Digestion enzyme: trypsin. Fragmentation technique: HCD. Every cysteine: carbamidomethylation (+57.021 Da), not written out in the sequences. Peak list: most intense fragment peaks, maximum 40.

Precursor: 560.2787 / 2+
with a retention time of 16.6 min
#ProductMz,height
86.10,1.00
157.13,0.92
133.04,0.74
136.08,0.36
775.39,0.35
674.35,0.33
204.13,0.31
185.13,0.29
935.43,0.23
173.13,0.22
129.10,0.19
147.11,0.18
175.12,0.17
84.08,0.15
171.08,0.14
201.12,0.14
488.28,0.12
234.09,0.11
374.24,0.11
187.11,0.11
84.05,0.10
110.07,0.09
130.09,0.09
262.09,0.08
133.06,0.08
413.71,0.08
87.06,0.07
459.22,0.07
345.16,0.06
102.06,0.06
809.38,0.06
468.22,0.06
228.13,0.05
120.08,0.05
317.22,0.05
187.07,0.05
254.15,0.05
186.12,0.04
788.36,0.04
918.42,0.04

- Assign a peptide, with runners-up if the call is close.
  ALCTGENGIGK (firm, 99%)

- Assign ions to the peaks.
  y1 at 147.11 | y2 at 204.13 | y3 at 317.22 | y4 at 374.24 | y5 at 488.28 | y7 at 674.35 | y8 at 775.39 | y9 at 935.43 | y9++ at 468.22 | b2 at 185.13 | b3 at 345.16 | y1-H2O at 129.10 | y1-NH3 at 130.09 | y2-H2O at 186.12 | y2-NH3 at 187.11 | y9-H2O++ at 459.22 | a2 at 157.13 | int GE at 187.07 | int GIG at 228.13 | int CT-CO at 234.09 | int CT at 262.09 | imm E-H2O at 84.05 | imm K-NH3 at 84.08 | imm L/I at 86.10 | imm N at 87.06 | imm E at 102.06 | imm C(cam) at 133.04

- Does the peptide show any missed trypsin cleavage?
  Zero missed sites.

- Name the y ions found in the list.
  y1, y2, y3, y4, y5, y7, y8 and y9.

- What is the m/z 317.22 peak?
  mz=317.22; ion=y3; description=the last 3 residues (IGK), charge 1+